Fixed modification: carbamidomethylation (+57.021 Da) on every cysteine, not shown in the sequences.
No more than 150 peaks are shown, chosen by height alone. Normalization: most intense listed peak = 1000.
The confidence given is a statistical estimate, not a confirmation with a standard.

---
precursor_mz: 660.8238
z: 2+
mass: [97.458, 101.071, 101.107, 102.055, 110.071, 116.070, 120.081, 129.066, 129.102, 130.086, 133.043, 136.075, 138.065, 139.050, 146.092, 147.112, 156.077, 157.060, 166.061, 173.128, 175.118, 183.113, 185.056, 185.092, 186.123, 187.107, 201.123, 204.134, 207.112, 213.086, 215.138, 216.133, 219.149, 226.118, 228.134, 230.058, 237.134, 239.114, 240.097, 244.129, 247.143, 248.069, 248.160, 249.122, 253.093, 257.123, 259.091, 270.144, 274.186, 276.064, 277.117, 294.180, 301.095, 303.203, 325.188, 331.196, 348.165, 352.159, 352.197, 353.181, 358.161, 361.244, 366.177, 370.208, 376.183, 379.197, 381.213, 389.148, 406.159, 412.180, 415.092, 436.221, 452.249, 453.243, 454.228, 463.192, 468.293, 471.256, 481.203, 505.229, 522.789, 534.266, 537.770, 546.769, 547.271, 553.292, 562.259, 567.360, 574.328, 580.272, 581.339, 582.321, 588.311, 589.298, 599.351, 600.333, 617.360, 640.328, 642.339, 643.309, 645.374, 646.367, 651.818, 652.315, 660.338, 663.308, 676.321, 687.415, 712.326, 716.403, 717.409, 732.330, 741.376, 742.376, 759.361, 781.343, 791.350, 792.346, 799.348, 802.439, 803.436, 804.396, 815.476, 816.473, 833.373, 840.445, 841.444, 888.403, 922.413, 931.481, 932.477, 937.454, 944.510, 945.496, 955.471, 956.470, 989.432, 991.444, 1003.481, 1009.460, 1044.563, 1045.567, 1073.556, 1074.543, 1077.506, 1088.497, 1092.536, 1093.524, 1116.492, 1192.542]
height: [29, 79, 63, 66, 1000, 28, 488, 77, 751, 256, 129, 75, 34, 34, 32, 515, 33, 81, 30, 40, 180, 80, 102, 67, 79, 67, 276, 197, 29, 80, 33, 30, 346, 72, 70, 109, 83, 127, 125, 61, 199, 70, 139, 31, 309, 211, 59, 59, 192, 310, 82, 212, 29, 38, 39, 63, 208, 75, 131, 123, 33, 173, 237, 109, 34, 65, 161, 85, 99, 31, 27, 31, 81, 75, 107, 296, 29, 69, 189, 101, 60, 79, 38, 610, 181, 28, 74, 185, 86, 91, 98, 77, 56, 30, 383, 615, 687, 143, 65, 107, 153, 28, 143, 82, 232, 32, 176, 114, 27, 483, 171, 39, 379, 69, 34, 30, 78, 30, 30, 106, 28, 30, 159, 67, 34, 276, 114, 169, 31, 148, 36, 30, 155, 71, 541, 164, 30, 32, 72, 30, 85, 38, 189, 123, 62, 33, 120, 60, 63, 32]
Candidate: EVHDVTSTASFK - confident
Modified residues: none; Precursor error: -2.0 ppm; Cleavages seen: 10 of 11; Order not shown by the fragments: E1-V2
Assigned peaks: 110.071 imm(H) | 129.102 y1-H2O | 546.769 y10^2 | 955.471 y9 | 147.112 y1 | 120.081 imm(F) | 741.376 y7 | 463.192 b4-H2O | 840.445 y8 | 201.123 a2 | 130.086 y1-NH3 | 366.177 b3 | 294.180 y2 | 348.165 b3-H2O | 481.203 b4 | 547.271 y10^2 13C | 956.470 y9 13C | 381.213 y3 | 651.818 parent-H2O^2 | 640.328 y6 | 1092.536 y10 | 841.444 y8 13C | 505.229 b10-H2O^2 | 580.272 b5 | 652.315 parent-H2O^2 13C | 452.249 y4 | 352.159 internal VHD | 562.259 b5-H2O | 742.376 y7 13C | 102.055 a1 | 101.107 imm(K) | 663.308 b6-H2O | 937.454 y9-H2O | 1009.460 b10-H2O | 553.292 y5

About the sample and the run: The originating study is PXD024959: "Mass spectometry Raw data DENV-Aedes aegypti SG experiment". Species listed for the study: Aedes aegypti and Dengue virus. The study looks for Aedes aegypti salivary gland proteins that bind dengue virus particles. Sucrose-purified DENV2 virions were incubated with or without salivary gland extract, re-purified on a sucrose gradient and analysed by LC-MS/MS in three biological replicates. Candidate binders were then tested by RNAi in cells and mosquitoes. Protease used: trypsin.